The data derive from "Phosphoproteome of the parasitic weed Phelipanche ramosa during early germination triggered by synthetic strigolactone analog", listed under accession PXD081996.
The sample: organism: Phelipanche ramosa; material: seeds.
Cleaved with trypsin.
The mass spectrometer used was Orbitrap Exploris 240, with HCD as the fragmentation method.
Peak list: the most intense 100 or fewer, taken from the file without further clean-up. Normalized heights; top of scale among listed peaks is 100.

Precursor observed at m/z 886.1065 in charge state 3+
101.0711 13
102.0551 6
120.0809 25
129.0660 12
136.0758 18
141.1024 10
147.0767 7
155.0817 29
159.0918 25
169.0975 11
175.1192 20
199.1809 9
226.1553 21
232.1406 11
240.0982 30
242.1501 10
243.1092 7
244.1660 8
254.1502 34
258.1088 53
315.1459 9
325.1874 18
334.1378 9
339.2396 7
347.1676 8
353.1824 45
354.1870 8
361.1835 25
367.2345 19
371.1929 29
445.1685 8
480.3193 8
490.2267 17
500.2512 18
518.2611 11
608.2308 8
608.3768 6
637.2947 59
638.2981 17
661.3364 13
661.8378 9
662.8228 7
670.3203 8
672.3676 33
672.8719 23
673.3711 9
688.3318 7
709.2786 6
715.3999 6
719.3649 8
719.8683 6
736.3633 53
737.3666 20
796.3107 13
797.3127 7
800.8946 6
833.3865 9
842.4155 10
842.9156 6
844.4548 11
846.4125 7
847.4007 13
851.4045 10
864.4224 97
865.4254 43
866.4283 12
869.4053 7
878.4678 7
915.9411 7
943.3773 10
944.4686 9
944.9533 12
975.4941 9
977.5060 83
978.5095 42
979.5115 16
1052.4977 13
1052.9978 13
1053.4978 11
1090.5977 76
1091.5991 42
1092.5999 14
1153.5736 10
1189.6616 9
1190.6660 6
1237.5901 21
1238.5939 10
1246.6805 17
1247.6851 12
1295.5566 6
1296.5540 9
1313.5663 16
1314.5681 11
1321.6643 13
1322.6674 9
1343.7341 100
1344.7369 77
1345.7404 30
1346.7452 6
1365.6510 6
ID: unidentified
Measured neutral mass: 2655.298 Da